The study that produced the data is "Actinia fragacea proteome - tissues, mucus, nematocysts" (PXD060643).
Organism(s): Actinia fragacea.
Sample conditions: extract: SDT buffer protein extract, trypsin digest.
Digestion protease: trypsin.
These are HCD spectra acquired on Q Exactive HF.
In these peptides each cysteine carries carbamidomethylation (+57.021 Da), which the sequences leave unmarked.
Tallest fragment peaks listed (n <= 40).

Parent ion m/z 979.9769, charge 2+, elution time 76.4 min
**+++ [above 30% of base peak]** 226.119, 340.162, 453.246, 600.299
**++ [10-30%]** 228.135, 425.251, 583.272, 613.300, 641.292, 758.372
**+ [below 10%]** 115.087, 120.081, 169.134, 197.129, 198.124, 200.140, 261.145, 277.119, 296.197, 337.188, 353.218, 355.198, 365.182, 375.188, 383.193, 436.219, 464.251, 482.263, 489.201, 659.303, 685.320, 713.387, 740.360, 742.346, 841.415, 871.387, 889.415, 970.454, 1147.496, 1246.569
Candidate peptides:
1. EFEGPVVMEEVIPQNLE - high, 99%
Formula: C87H135N19O30S
Calculated mass: 1957.9343 Da
Precursor mass error: +2.5 ppm
Explained intensity: 85%
Bonds covered: 9 of 16
Termini: one end was not made by the enzyme
Assignments: 120.081 (imm(F)) | 169.134 (internal PV-28) | 197.129 (internal PV) | 198.124 (internal PQ-28) | 200.140 (internal NL-28) | 226.119 (internal PQ) | 228.135 (internal NL) | 261.145 (y2) | 277.119 (b2) | 296.197 (internal PVV) | 340.162 (internal PQN) | 353.218 (internal GPVV) | 375.188 (y3) | 383.193 (internal EGPV) | 453.246 (internal IPQN) | 489.201 (internal VMEE) | 583.272 (y5-17) | 600.299 (y5) | 641.292 (b6-18) | 659.303 (b6) | 685.320 (internal PVVMEE) | 713.387 (y6) | 740.360 (b7-18) | 758.372 (b7) | 889.415 (b8) | 1147.496 (b10) | 1246.569 (b11)